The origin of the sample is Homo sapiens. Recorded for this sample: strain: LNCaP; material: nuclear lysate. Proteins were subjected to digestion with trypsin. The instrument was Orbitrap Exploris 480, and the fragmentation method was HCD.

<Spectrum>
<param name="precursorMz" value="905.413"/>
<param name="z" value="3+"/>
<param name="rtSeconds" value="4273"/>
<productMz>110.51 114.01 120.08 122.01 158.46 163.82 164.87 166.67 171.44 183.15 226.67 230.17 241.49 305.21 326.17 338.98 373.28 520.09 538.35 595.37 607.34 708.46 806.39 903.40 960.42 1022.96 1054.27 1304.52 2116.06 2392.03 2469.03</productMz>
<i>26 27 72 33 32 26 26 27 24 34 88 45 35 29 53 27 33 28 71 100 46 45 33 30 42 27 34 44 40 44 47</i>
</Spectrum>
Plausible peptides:
* (+304.21)-STNC(+45.99)FGDNDPIDVC(+45.99)EIGSK(+304.21) | very likely
Elemental formula: C100[13C]14H182N24[15N]4O39S4
Calculated monoisotopic mass: 2713.2353 Da
Matched intensity: 42%
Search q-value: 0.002
From protein: Inorganic pyrophosphatase 2, mitochondrial (PPA2, Q9H2U2)
Species: Homo sapiens
Residues the ladder does not order: S1-N3, C4-F5, D7-D9, P10-E15, S18-K19
Assigned peaks: imm. F at 120.08, cleaved tag at 305.21, int DPI at 326.17, y2 at 538.35, y3 at 595.37, b3 at 607.34, y4 at 708.46, b5 at 903.40, b6 at 960.42, b9 at 1304.52